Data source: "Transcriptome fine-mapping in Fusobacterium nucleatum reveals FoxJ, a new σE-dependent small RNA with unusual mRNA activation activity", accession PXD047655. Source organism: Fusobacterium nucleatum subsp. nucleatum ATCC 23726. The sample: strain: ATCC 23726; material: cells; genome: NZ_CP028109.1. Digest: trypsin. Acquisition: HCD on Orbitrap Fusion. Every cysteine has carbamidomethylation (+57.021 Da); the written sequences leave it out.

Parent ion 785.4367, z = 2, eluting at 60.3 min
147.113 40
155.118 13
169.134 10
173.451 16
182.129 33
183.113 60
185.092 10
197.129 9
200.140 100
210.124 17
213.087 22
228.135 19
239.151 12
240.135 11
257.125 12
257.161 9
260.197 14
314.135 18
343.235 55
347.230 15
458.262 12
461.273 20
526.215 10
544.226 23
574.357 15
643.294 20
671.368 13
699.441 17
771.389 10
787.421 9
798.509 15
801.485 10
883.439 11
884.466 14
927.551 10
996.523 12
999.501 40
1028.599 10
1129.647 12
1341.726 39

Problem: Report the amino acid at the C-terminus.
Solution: Lysine [K].

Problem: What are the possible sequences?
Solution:
* KQQQQQNLLNSLK	confident, 99%

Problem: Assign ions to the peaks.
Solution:
- y1, 147.113
- y2, 260.197
- y3, 347.230
- y4, 461.273
- y5, 574.357
- y7, 801.485
- b2, 257.161
- b7, 883.439
- b8, 996.523
- b2-H2O, 239.151
- b2-NH3, 240.135
Probably co-isolated: QVPDTTEVKIDPVK [z=2] - b2 228.135, y3 343.235, y4 458.262, y6 699.441, y7 798.509, y8 927.551, y9 1028.599, y10 1129.647, y12 1341.726